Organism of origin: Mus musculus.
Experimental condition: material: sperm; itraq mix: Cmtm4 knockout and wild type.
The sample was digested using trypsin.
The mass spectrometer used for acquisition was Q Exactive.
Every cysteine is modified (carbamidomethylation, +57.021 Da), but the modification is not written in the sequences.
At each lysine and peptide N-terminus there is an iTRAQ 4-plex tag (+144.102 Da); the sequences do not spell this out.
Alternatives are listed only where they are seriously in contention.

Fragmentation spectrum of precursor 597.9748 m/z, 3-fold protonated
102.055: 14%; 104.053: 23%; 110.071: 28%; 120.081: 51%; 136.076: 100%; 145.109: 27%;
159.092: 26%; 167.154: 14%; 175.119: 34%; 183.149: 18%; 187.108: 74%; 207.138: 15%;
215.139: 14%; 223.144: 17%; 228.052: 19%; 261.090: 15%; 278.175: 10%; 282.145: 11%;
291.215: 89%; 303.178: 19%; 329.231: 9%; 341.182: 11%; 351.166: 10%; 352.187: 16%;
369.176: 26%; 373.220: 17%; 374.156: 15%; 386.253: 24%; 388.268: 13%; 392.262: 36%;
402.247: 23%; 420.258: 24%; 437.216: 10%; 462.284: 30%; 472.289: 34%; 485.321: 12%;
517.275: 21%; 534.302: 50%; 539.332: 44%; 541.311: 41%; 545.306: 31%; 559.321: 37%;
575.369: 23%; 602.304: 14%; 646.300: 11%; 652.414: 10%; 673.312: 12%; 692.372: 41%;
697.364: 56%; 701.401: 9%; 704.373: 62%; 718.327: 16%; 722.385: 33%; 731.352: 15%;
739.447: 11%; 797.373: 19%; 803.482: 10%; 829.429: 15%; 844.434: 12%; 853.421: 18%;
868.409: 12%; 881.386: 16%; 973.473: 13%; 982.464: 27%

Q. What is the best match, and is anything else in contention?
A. VEVSYMEIYNEK
Match confidence: 0.99

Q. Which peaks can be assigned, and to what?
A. 291.22 [y1 +K], 420.26 [y2 +E], 534.30 [y3 +N], 697.36 [y4 +Y], 373.22 [b2 +VE], 472.29 [b3 +V], 559.32 [b4 +S], 722.39 [b5 +Y], 853.42 [b6 +M], 982.46 [b7 +E], 402.25 [y2-H2O], 517.28 [y3-NH3], 541.31 [b4-H2O], 704.37 [b5-H2O], 187.11 [int(VS)], 261.09 [int(ME)], 102.06 [imm(E)], 104.05 [imm(M)], 136.08 [imm(Y)], 145.11 [intact tag]